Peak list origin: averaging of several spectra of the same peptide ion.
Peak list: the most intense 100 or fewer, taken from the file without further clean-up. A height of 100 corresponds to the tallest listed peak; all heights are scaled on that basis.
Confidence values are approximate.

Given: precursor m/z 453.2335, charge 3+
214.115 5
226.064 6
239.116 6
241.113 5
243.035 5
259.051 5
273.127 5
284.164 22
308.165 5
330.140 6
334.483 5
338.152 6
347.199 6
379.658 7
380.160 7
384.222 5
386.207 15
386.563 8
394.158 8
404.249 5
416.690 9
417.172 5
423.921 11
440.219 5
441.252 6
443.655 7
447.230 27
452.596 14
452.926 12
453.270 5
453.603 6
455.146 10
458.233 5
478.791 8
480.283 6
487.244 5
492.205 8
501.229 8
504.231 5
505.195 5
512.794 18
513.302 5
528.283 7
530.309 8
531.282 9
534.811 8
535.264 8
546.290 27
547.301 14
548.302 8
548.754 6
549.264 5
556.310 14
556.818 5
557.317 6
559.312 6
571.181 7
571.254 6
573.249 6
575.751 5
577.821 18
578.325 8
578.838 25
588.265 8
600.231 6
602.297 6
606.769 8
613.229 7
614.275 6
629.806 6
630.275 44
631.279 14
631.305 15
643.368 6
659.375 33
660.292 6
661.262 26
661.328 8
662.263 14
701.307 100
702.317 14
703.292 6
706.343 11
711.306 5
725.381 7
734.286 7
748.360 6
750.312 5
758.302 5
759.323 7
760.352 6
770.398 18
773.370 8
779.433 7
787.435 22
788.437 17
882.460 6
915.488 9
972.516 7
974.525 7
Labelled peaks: 284.164 = y2 +HK, 447.230 = y3 +Y, 546.290 = y4 +V, 659.375 = y5 +L, 787.435 = y6 +Q, 915.488 = y7 +Q, 972.516 = y8 +G, 629.806 = y11^2 +GDN, 571.254 = b6, 528.283 = y4-H2O, 770.398 = y6-NH3, 535.264 = y9-NH3^2, 547.301 = y4 iso1, 548.302 = y4 iso2, 788.437 = y6 iso1
Putative peptide: VGDNGQQLVYHK
Reliability: 0.99
Modified residues: none | Molecular formula: C59H92N18O19 | Monoisotopic mass: 1356.6786 Da | Share of listed intensity explained: 22% | Bonds covered: 8 of 11

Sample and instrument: The sample was sourced from Zea mays. Fragmentation was done with CID.